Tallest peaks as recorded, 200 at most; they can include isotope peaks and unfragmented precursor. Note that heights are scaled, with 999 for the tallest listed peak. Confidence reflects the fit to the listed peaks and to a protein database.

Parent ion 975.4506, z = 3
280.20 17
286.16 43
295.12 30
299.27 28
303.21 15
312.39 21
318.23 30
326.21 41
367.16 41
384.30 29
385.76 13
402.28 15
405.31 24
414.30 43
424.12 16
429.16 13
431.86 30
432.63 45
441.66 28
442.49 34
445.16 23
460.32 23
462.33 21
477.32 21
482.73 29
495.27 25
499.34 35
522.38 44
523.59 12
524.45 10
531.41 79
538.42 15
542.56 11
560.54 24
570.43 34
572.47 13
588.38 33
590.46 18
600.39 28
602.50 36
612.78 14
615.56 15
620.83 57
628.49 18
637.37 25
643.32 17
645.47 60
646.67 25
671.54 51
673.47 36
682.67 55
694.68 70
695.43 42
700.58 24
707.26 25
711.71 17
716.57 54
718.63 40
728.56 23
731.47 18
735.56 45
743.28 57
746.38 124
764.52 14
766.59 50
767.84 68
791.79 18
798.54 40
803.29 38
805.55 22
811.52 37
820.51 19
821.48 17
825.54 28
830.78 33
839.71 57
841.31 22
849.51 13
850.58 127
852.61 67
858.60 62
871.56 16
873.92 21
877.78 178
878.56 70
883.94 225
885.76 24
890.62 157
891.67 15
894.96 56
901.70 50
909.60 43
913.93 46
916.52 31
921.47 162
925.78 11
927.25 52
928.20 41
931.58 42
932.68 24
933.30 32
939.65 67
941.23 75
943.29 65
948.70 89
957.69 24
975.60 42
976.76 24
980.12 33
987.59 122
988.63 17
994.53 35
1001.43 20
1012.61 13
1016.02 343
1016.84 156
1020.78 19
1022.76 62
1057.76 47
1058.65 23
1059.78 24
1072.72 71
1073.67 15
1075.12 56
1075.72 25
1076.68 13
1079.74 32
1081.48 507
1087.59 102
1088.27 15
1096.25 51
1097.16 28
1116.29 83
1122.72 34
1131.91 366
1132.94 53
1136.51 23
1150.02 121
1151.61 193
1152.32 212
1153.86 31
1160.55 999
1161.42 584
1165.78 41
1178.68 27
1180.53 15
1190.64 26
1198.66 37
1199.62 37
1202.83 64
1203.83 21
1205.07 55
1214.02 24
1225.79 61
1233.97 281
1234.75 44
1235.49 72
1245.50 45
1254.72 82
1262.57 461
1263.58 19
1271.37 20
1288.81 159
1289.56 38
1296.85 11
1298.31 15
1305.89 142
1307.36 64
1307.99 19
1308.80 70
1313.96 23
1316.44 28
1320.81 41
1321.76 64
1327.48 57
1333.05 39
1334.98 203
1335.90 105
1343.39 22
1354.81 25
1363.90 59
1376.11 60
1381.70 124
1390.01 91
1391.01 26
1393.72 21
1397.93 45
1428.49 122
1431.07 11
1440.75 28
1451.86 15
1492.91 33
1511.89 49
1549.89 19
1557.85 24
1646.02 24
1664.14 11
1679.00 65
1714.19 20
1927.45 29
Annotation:
522.38,y_4
637.37,y_5
850.58,y_7
987.59,y_8
921.47,y_15²⁺
1081.48,y_18²⁺
1131.91,y_19²⁺
1233.97,y_21²⁺
1262.57,y_22²⁺
1305.89,y_23²⁺
1116.29,b_21²⁺
746.38,b_9-H2O
883.94,b_25³⁺ or y_24-H2O³⁺
1390.01,b_26²⁺ or y_25-H2O²⁺
988.63,y_8 M+1
Ranked matches:
  AGEGSGFGTMGMFYTVKSEHRGDFVEK (prob. 0.98)
Elemental formula: C128H190N34O41S2 | Monoisotopic mass: 2923.3269 Da | Mass error: +1.0 ppm | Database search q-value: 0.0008 | Organism: Haloferax volcanii | Measured neutral mass: 2923.330 Da | Residues whose order the peaks leave open: A1-G4, F7-G8, M10-M12, F13-E19, F24-K27

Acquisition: Material from Haloferax volcanii was analysed. Sample details: material: cytoplasmic extract, nickel affinity eluate; extract: His6-tag co-affinity isolation, tryptic digest. Proteins were cut into peptides with trypsin. Spectra were recorded on LTQ Orbitrap Velos using CID fragmentation. Low-resolution MS/MS; allow 0.5 m/z on fragment masses.